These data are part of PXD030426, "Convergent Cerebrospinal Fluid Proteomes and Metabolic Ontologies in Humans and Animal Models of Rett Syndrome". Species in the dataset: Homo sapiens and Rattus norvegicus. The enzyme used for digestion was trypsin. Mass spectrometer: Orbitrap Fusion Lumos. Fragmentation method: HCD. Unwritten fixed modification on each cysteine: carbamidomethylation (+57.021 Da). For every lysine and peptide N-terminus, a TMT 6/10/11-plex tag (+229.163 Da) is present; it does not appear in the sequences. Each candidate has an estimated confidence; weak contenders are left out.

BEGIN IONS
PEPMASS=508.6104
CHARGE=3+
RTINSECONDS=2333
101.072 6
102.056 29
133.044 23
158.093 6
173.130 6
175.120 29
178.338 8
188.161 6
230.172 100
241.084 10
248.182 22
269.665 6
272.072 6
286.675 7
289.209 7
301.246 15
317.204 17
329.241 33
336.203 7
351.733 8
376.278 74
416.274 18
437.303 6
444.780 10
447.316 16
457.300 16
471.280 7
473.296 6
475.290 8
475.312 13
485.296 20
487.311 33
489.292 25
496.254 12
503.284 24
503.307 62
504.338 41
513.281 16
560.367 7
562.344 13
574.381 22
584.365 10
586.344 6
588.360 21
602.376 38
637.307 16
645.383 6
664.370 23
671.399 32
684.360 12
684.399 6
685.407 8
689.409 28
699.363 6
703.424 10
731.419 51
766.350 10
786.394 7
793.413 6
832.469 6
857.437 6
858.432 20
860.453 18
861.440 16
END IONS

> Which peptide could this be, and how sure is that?
VSSVEECQK - firm, 99%

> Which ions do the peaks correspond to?
Imm-Q 101.07
Imm-E 102.06
Imm-C(cam) 133.04
cleaved tag 230.17
a1 301.25
b1 329.24
y1 376.28
b2 416.27
a3 475.31
b3-H2O 485.30
y2-NH3 487.31
b3 503.31
y2 504.34
a4 574.38
b4-H2O 584.37
b4 602.38
y3 664.37
a5 703.42
b5 731.42
y4 793.41

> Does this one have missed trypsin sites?
It has none.

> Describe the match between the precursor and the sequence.
A theoretical m/z of 508.6095 puts the error at +1.8 ppm.

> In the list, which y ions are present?
y1, y2, y3 and y4.